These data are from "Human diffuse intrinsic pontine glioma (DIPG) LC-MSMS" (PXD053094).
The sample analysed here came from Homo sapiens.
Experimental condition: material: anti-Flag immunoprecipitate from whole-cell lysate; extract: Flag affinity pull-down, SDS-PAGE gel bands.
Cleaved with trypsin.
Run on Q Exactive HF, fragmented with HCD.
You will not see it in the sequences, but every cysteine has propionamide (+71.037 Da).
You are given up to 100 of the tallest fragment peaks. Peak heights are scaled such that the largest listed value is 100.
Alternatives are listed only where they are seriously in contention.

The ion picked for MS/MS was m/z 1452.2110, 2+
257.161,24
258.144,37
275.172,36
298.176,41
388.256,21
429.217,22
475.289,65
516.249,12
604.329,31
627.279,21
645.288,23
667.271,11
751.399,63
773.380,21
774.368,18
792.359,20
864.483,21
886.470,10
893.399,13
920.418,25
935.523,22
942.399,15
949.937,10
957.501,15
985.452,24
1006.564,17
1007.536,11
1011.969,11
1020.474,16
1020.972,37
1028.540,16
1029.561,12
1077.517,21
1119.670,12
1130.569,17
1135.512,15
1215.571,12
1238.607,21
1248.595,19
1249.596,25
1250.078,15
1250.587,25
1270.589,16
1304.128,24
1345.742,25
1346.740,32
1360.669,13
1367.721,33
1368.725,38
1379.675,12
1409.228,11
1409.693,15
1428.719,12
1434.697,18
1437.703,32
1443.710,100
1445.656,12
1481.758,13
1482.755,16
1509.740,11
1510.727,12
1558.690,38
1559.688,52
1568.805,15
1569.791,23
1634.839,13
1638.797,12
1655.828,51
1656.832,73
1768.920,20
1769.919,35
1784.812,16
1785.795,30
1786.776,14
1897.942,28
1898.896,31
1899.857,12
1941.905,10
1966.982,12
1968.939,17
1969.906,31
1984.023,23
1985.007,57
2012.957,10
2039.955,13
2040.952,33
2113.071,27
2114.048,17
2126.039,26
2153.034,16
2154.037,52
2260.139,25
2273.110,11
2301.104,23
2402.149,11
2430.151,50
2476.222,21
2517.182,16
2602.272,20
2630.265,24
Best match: SPLMSEFQSQISSNPELAAIFESIQK, carrying a sodium ion in place of a proton (+21.982 Da) at an undetermined site [90%]
Taxon: Homo sapiens
Assigned peaks:
* 257.16 = y2-H2O
* 258.14 = y2-NH3
* 275.17 = y2
* 298.18 = b3
* 388.26 = y3
* 429.22 = b4
* 475.29 = y4
* 516.25 = b5
* 604.33 = y5
* 627.28 = b6-H2O
* 645.29 = b6
* 751.40 = y6
* 792.36 = b7
* 864.48 = y7
* 920.42 = b8
* 935.52 = y8
* 1006.56 = y9
* 1135.51 = b10
* 1248.60 = b11
* 1249.60 = b11+i
* 1367.72 = y12
* 1368.73 = y12+i
* 1443.71 = parent-NH3²⁺
* 1481.76 = y13
* 1482.76 = y13+i
* 1568.81 = y14
* 1638.80 = y15-NH3
* 1655.83 = y15
* 1656.83 = y15+i
* 1768.92 = y16
* 1769.92 = y16+i
* 1966.98 = y18-NH3
* 1984.02 = y18
* 2039.96 = b19
* 2153.03 = b20